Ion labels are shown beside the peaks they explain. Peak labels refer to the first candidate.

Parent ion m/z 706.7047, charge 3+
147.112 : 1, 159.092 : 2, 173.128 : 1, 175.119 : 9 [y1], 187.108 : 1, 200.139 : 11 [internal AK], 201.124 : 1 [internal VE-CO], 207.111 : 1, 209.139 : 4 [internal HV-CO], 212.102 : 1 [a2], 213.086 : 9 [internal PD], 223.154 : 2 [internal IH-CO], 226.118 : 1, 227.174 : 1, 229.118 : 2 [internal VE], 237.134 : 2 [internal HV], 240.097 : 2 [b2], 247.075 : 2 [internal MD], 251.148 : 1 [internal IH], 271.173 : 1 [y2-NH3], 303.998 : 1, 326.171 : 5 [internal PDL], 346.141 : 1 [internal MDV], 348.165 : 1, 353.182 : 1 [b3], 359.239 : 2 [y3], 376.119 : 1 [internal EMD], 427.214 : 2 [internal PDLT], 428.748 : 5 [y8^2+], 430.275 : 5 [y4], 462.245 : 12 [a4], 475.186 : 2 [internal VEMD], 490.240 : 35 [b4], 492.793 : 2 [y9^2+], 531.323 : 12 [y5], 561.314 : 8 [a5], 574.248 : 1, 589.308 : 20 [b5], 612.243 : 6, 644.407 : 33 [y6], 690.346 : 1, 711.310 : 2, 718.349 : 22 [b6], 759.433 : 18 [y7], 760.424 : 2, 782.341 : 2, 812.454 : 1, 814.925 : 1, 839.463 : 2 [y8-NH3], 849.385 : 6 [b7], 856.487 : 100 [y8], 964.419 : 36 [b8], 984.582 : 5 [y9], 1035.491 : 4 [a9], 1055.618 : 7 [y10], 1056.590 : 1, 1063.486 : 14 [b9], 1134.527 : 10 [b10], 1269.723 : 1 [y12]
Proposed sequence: [Gln->pyro-Glu]-QQIHVEMDVAKPDLTAALR
Confidence: 0.99
Also possible: none
Modified residues: cyclisation to pyroglutamate on the N-terminus
Error: -0.8 ppm
Bond coverage: 16 of 18
Protein match: Glial fibrillary acidic protein (GFAP, A0ABI7WV05)
Protein positions: 218-236

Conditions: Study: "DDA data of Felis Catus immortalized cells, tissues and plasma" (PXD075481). Species sampled: Felis catus. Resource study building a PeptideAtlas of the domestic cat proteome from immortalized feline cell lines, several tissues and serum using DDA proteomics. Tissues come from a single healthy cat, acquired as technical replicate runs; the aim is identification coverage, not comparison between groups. Sample details: material: brain tissue; health: healthy. Digestion of the proteins employed trypsin. Mass spectrometer Q Exactive HF, fragmentation HCD.